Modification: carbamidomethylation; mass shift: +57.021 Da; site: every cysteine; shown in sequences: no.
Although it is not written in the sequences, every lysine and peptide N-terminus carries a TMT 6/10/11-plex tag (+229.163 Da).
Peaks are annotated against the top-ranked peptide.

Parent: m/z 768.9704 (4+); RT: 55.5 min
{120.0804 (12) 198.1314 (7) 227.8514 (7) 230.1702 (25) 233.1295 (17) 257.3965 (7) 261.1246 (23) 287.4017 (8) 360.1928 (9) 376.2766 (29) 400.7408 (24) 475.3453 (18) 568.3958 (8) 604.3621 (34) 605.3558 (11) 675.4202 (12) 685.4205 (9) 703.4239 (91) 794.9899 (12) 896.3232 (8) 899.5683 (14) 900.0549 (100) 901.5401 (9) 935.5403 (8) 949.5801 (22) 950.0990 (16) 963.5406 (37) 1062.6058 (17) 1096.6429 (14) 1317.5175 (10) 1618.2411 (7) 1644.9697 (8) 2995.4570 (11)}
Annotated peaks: 230.17 -> tag ion | 233.13 -> PY-CO internal | 261.12 -> PY internal | 360.19 -> VPY internal | 376.28 -> y(1) | 475.35 -> y(2) | 604.36 -> b(4) | 685.42 -> b(5)-H2O | 703.42 -> b(5) | 794.99 -> y(10)++ | 900.05 -> y(12)++ | 935.54 -> a(7) | 949.58 -> y(13)++ | 963.54 -> b(7) | 1062.61 -> b(8)
Peptide call: SSLSVPYVIVPLKTGLQEVEVK [very likely, 90%]
Modifications: only the fixed ones
Formula: C134[13C]12H245N28[15N]3O39
Theoretical neutral mass: 3071.8455 Da
Explained intensity: 70%
Cleavages seen: 9 of 21
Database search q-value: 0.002
Species: Homo sapiens
Observed mass: 3071.852 Da

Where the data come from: The sample was obtained from Homo sapiens. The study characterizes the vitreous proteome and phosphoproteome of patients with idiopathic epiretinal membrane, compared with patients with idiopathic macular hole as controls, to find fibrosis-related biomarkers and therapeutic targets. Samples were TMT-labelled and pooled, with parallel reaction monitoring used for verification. Recorded for this sample: material: vitreous humor. The proteins had been digested by trypsin. Acquisition: HCD on Orbitrap Exploris 480.